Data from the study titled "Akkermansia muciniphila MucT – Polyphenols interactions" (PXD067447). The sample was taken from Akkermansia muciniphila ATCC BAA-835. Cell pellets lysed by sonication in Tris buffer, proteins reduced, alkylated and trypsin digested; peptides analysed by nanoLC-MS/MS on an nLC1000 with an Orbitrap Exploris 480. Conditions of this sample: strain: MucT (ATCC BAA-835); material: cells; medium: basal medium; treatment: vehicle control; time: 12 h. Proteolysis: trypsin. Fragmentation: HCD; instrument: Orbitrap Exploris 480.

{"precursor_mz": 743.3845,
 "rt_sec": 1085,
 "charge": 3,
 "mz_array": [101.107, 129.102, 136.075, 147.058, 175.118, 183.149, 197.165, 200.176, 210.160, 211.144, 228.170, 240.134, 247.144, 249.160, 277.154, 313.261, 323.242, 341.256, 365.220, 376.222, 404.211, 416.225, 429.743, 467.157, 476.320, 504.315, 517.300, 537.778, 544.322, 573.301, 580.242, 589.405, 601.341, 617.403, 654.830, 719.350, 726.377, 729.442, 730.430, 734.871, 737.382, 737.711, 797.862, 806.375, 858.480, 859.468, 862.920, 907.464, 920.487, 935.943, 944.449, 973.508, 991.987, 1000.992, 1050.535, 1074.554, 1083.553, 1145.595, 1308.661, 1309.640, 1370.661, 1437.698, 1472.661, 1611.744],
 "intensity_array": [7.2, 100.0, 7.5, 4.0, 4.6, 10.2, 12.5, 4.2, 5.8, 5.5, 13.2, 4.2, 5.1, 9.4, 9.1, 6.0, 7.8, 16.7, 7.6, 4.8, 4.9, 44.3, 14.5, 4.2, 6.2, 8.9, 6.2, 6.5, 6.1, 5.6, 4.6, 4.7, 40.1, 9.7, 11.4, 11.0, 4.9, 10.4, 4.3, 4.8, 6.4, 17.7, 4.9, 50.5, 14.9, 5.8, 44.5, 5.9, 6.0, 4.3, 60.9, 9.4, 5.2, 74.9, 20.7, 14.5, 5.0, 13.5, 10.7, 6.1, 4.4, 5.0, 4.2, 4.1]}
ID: KVIYLC[+71.0371]EYATDEKGKPSGR
Posterior probability: 90%
Modified residues: propionamide on C6
Theoretical neutral mass: 2227.1307 Da
Precursor mass error: +0.4 ppm
Explained intensity: 79%
Bonds covered: 16 of 18
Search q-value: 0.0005
From protein: Putative ATP/GTP-binding protein (Amuc_0066, B2ULC2)
Position in protein: 191-209
Taxon: Akkermansia muciniphila
Precursor neutral mass: 2227.132 Da
Order not fixed by the main ion series: P16-G18
Assignments: {"a1": 101.11, "immonium Y": 136.08, "y1": 175.12, "a2": 200.18, "b2-H2O": 210.16, "b2-NH3": 211.14, "b2": 228.17, "internal IY-CO": 249.16, "internal IY": 277.15, "a3": 313.26, "b3-H2O": 323.24, "b3": 341.26, "y7++": 365.22, "internal VIY": 376.22, "y4": 416.23, "y8++": 429.74, "internal C[+71.0371]EY": 467.16, "a4": 476.32, "b4": 504.32, "y10++": 537.78, "y5": 544.32, "y11++": 573.30, "internal YLC[+71.0371]E": 580.24, "a5": 589.41, "y6": 601.34, "b5": 617.40, "y12++": 654.83, "y13++": 719.35, "y7": 729.44, "p-H2O+++": 737.38, "p-NH3+++": 737.71, "y14-NH3++": 797.86, "y14++": 806.38, "y8": 858.48, "y15++": 862.92, "b7": 920.49, "y16-NH3++": 935.94, "y16++": 944.45, "y9": 973.51, "y17-H2O++": 991.99, "y17++": 1000.99, "y18++": 1050.54, "y10": 1074.55, "b8": 1083.55, "y11": 1145.60, "y12": 1308.66, "b11": 1370.66, "y13": 1437.70, "y14": 1611.74}